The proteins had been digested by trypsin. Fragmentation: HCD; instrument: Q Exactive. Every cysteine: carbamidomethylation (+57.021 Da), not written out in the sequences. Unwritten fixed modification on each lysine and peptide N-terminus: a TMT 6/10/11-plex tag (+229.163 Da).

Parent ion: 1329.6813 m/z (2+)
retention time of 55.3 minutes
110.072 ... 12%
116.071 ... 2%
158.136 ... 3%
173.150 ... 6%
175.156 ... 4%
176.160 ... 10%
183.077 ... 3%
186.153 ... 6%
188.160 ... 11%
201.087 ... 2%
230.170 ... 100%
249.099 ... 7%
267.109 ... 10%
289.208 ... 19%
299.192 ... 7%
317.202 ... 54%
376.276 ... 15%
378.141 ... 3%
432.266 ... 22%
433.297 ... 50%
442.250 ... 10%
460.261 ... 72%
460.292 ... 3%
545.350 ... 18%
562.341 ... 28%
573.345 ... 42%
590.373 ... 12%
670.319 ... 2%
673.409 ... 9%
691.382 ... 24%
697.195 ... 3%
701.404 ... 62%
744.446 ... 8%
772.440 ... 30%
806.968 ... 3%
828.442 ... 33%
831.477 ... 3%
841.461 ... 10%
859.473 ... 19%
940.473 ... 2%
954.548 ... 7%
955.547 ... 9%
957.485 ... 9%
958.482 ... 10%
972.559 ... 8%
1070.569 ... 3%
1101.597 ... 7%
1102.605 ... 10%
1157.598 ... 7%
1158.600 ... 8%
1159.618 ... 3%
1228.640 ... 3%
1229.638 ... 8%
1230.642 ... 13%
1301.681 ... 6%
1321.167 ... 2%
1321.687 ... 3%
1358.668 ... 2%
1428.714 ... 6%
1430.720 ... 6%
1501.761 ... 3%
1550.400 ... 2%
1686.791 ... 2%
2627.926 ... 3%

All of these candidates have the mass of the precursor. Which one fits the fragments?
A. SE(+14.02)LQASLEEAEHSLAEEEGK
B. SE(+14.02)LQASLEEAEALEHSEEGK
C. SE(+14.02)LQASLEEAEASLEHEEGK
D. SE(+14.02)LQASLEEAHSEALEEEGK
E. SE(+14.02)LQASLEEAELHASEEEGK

C - SE(+14.02)LQASLEEAEASLEHEEGK. Matches (b and y ions) = 18 for A, 20 for B, 23 for C, 16 for D and 18 for E.

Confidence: highly likely, 90%
Labelled peaks: {"376.28": "y_1", "433.30": "y_2", "562.34": "y_3", "691.38": "y_4", "828.44": "y_5", "957.49": "y_6", "1070.57": "y_7", "1157.60": "y_8", "1228.64": "y_9", "1428.71": "y_11", "1686.79": "y_13", "317.20": "b_1", "460.26": "b_2", "573.35": "b_3", "701.40": "b_4", "772.44": "b_5", "859.47": "b_6", "972.56": "b_7", "1101.60": "b_8", "1230.64": "b_9", "1301.68": "b_10", "1430.72": "b_11", "1501.76": "b_12", "442.25": "b_2-H2O", "841.46": "b_6-H2O", "954.55": "b_7-H2O", "289.21": "a_1", "432.27": "a_2", "545.35": "a_3", "673.41": "a_4", "744.45": "a_5", "831.48": "a_6", "1321.17": "parent-NH3(2+)", "183.08": "internal EA-H2O", "201.09": "internal EA", "249.10": "internal EH-H2O", "267.11": "internal EH", "110.07": "immonium H", "230.17": "tag ion", "958.48": "y_6+i", "1158.60": "y_8+i"}